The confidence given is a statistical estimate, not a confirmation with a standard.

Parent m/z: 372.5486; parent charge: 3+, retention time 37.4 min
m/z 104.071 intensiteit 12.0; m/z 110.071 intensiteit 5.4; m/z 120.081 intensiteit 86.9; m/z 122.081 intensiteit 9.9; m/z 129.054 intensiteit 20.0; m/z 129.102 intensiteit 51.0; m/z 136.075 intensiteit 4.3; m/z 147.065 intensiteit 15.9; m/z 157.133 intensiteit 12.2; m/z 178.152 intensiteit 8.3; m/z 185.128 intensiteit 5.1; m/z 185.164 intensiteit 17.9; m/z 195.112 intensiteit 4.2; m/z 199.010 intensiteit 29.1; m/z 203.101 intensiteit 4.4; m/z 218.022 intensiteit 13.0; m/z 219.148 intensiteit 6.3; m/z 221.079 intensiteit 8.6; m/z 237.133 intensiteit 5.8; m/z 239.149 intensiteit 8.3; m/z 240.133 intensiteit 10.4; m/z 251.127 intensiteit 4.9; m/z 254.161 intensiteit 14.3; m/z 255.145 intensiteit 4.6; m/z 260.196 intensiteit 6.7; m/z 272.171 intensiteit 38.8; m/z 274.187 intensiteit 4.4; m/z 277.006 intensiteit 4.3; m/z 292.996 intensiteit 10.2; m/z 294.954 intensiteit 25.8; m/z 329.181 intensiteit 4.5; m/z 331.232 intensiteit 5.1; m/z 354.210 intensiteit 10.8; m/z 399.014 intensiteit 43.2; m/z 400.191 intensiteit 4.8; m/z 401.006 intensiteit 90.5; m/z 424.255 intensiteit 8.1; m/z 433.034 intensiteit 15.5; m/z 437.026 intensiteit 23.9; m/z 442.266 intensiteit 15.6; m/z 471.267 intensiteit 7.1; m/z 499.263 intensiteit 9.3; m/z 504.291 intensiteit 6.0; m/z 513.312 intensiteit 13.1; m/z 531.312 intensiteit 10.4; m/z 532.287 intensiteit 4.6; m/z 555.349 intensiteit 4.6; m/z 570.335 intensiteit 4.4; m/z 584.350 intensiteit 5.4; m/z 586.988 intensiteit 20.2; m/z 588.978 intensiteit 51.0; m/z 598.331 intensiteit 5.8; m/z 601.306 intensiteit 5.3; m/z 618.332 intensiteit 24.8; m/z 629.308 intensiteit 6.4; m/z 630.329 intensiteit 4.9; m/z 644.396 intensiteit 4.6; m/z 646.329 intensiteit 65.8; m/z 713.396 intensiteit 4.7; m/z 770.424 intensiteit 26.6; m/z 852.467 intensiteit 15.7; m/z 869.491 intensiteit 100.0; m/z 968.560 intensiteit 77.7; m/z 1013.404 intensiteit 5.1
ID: FVRENVPRV
How sure: 0.99
Next best: nothing close
Elemental formula: C50H82N16O13; Theoretical neutral mass: 1114.6247 Da; Explained intensity: 37%; Backbone bonds with an ion: 6 of 8; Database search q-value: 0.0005; From protein: Sterol O-acyltransferase 1 (SOAT1, P35610); Protein positions: 270-278; Order not shown by the fragments: V6-P7, R8-V9
What each peak is:
m/z 104.071 intensiteit 12.0 <n/a>; m/z 110.071 intensiteit 5.4 <n/a>; m/z 120.081 intensiteit 86.9 <immonium F>; m/z 122.081 intensiteit 9.9 <n/a>; m/z 129.054 intensiteit 20.0 <n/a>; m/z 129.102 intensiteit 51.0 <n/a>; m/z 136.075 intensiteit 4.3 <n/a>; m/z 147.065 intensiteit 15.9 <n/a>; m/z 157.133 intensiteit 12.2 <n/a>; m/z 178.152 intensiteit 8.3 <n/a>; m/z 185.128 intensiteit 5.1 <n/a>; m/z 185.164 intensiteit 17.9 <n/a>; m/z 195.112 intensiteit 4.2 <n/a>; m/z 199.010 intensiteit 29.1 <n/a>; m/z 203.101 intensiteit 4.4 <n/a>; m/z 218.022 intensiteit 13.0 <n/a>; m/z 219.148 intensiteit 6.3 <a2>; m/z 221.079 intensiteit 8.6 <n/a>; m/z 237.133 intensiteit 5.8 <n/a>; m/z 239.149 intensiteit 8.3 <n/a>; m/z 240.133 intensiteit 10.4 <n/a>; m/z 251.127 intensiteit 4.9 <n/a>; m/z 254.161 intensiteit 14.3 <n/a>; m/z 255.145 intensiteit 4.6 <n/a>; m/z 260.196 intensiteit 6.7 <n/a>; m/z 272.171 intensiteit 38.8 <n/a>; m/z 274.187 intensiteit 4.4 <y2>; m/z 277.006 intensiteit 4.3 <n/a>; m/z 292.996 intensiteit 10.2 <n/a>; m/z 294.954 intensiteit 25.8 <n/a>; m/z 329.181 intensiteit 4.5 <n/a>; m/z 331.232 intensiteit 5.1 <n/a>; m/z 354.210 intensiteit 10.8 <y3-NH3>; m/z 399.014 intensiteit 43.2 <n/a>; m/z 400.191 intensiteit 4.8 <int(REN)>; m/z 401.006 intensiteit 90.5 <n/a>; m/z 424.255 intensiteit 8.1 <n/a>; m/z 433.034 intensiteit 15.5 <n/a>; m/z 437.026 intensiteit 23.9 <n/a>; m/z 442.266 intensiteit 15.6 <n/a>; m/z 471.267 intensiteit 7.1 <n/a>; m/z 499.263 intensiteit 9.3 <int(VREN)>; m/z 504.291 intensiteit 6.0 <a4>; m/z 513.312 intensiteit 13.1 <n/a>; m/z 531.312 intensiteit 10.4 <n/a>; m/z 532.287 intensiteit 4.6 <b4>; m/z 555.349 intensiteit 4.6 <n/a>; m/z 570.335 intensiteit 4.4 <n/a>; m/z 584.350 intensiteit 5.4 <y5>; m/z 586.988 intensiteit 20.2 <n/a>; m/z 588.978 intensiteit 51.0 <n/a>; m/z 598.331 intensiteit 5.8 <n/a>; m/z 601.306 intensiteit 5.3 <n/a>; m/z 618.332 intensiteit 24.8 <a5>; m/z 629.308 intensiteit 6.4 <b5-NH3>; m/z 630.329 intensiteit 4.9 <n/a>; m/z 644.396 intensiteit 4.6 <n/a>; m/z 646.329 intensiteit 65.8 <b5>; m/z 713.396 intensiteit 4.7 <y6>; m/z 770.424 intensiteit 26.6 <n/a>; m/z 852.467 intensiteit 15.7 <y7-NH3>; m/z 869.491 intensiteit 100.0 <y7>; m/z 968.560 intensiteit 77.7 <y8>; m/z 1013.404 intensiteit 5.1 <n/a>

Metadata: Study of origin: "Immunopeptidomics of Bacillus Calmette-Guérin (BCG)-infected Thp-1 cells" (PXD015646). Conditions of this sample: organism: Homo sapiens infected with Mycobacterium bovis BCG; strain: THP-1; material: macrophage-like cells (PMA-differentiated); treatment: infection with BCG-GFP; extract: HLA class I-bound peptides (W6/32 immunoprecipitation); fraction: pooled odd HPLC fractions. Digestion protocol: none (no protease). Recorded on Orbitrap Fusion Lumos.